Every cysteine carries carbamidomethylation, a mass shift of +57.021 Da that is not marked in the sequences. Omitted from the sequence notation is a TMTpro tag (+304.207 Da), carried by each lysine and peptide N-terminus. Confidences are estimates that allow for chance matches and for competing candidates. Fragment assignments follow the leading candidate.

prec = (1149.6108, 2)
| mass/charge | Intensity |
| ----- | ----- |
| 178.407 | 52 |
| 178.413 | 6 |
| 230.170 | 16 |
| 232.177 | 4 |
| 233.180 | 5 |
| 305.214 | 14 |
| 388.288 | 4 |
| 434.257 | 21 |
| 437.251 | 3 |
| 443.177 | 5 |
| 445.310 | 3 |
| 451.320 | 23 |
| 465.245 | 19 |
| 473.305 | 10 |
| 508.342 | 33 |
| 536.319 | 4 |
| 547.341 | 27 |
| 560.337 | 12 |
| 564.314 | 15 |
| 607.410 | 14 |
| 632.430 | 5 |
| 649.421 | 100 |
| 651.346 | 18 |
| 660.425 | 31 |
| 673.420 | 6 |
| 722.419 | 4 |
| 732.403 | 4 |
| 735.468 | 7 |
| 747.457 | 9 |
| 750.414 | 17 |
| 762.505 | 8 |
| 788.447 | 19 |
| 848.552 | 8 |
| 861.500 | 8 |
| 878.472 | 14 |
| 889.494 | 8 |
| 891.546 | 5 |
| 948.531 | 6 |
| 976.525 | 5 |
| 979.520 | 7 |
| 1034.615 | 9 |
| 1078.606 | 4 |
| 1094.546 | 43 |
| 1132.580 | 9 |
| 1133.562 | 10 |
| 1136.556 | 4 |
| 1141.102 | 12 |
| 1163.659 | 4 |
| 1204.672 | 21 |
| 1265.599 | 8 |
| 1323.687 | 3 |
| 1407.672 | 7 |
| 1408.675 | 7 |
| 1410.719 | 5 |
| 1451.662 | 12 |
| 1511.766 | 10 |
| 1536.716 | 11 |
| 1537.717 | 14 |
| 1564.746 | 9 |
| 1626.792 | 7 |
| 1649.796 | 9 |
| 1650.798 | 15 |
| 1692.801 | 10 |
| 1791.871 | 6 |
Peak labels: y1 +K = 451.320, y3 +PT = 649.421, y4 +I = 762.505, y5 +E = 891.546, y8 +PTD = 1204.672, b1 +C = 465.245, b2 +V = 564.314, b3 +S = 651.346, b4 +V = 750.414, b5 +Q = 878.472, b6 +T = 979.520, b7 +D = 1094.546, b10 +PTD = 1407.672, b11 +E = 1536.716, b12 +I = 1649.796, b4-18 = 732.403, a1 = 437.251, a2 = 536.319, a4 = 722.419, precursor-17^2 = 1141.102, internal PTDE = 443.177, intact tag = 305.214, b10 iso1 = 1408.675, b11 iso1 = 1537.717, b12 iso1 = 1650.798
Likeliest peptide: CVSVQTDPTDEIPTK
Posterior probability: 99%
Molecular formula: C86[13C]14H166N20[15N]4O34S; Calculated mass: 2297.2070 Da; Explained intensity: 48%; Bond coverage: 11 of 14; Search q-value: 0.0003; Protein's organism: Homo sapiens; Neutral mass: 2297.207 Da; Order taken from the database: P8-D10, P13-T14

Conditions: Source species: Homo sapiens. The sample: strain: HCT116; material: cell lysate; extract: soluble fraction after 48-58 °C heat gradient; multiplexed treatments: water control, O-acetyl-ADP-ribose, ADP-ribose, nicotinamide, NAD, AMP (1 mM each). The digesting enzyme was trypsin. Mass spectrometer Orbitrap Fusion Lumos, fragmentation HCD.